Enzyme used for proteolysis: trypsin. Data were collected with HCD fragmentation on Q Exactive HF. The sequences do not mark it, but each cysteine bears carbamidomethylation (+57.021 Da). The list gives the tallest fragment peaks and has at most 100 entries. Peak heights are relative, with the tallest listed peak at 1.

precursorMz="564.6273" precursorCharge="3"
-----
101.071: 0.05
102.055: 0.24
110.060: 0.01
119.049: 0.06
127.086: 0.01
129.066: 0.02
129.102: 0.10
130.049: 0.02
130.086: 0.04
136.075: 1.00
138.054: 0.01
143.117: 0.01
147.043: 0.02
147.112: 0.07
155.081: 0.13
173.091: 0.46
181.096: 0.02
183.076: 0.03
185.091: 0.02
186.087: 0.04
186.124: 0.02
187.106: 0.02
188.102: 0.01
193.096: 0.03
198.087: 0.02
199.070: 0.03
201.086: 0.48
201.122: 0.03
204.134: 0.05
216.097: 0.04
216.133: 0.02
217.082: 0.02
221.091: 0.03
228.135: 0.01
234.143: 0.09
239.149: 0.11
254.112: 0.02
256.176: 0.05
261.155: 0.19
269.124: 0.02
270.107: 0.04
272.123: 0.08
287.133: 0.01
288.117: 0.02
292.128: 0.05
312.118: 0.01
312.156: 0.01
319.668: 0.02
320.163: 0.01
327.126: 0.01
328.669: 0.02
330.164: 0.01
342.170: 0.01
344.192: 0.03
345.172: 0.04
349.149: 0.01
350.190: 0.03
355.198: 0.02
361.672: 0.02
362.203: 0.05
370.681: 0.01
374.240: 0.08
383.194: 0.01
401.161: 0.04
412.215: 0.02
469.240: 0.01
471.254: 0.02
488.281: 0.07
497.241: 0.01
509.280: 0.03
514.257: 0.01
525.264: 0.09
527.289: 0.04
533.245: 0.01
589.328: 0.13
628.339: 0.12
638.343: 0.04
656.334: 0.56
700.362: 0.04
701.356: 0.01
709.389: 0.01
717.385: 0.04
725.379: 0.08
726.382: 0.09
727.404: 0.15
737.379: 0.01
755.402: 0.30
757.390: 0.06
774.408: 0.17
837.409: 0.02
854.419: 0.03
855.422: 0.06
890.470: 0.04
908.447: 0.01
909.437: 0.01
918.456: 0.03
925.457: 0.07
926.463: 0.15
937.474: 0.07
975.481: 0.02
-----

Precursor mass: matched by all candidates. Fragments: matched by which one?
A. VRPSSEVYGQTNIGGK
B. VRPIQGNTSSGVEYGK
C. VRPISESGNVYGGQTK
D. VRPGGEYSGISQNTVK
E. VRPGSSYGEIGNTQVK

The answer is A.

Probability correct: 99%
Fragment annotation: imm Q (101.071); imm E (102.055); y(1)-H2O (129.102); y(1)-NH3 (130.086); imm Y (136.075); y(1) (147.112); int(PS) (185.091); int(GQ) (186.087); y(2)-H2O (186.124); y(2)-NH3 (187.106); int(TN-CO) (188.102); int(YG-CO) (193.096); int(TN-H2O) (198.087); int(SE-H2O) (199.070); y(2) (204.134); int(TN) (216.097); int(SE) (217.082); int(YG) (221.091); int(NI) (228.135); b(2)-NH3 (239.149); int(PSS-H2O) (254.112); b(2) (256.176); y(3) (261.155); int(GQT-H2O) (269.124); int(PSS) (272.123); int(GQT) (287.133); b(6)-H2O(2+) (319.668); b(6)(2+) (328.669); int(YGQ) (349.149); y(7)-H2O(2+) (350.190); y(4) (374.240); y(9)(2+) (469.240); y(5)-NH3 (471.254); y(5) (488.281); b(5)-H2O (509.280); b(5) (527.289); y(6) (589.328); a(6) (628.339); b(6) (656.334); y(7)-NH3 (700.362); y(7) (717.385); a(7) (727.404); b(7) (755.402); y(8) (774.408); a(8) (890.470); b(8) (918.456); y(9) (937.474); b(9) (975.481)